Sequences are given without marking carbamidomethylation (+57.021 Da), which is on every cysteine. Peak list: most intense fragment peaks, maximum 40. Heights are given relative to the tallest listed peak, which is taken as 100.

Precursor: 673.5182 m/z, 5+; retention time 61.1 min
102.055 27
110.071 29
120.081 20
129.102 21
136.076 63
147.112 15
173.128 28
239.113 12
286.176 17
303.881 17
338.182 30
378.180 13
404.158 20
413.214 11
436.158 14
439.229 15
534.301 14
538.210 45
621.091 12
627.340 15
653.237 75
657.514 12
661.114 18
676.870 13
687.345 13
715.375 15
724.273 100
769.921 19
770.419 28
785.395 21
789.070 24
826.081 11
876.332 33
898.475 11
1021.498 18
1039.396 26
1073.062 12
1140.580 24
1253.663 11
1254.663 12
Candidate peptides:
1. SLHTLFGDKLCTVATLRETYGEM(ox)ADCCAK: 0.90
PTMs: oxidation on M23
Molecular formula: C141H227N39O48S4
Calculated mass: 3362.5404 Da
Bond coverage: 10 of 28
Protein: Albumin (ALB, P02768)
Precursor neutral mass: 3362.555 Da
Fragment matches: 102.055 -> imm E; 110.071 -> imm H; 120.081 -> imm F; 129.102 -> y1-H2O; 136.076 -> imm Y; 147.112 -> y1; 173.128 -> a2; 239.113 -> HT internal; 286.176 -> ATL internal; 338.182 -> b3; 378.180 -> y3; 404.158 -> y7-CH4SO++; 436.158 -> y7++; 439.229 -> b4; 534.301 -> b5-H2O; 538.210 -> y4; 653.237 -> y5; 687.345 -> b12++; 715.375 -> b19+++; 724.273 -> y6

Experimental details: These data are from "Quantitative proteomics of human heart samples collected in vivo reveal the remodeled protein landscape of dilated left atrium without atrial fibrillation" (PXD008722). Derived from Homo sapiens. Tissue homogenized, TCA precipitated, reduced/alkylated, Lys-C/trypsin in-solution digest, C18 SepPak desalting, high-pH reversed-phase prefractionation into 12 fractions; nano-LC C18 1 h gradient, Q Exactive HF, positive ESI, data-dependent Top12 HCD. Experimental condition: material: right atrium biopsy; clinical group: mitral valve regurgitation; fraction: 5. The protein sample was treated with trypsin for digestion. Note that fragmentation was by HCD.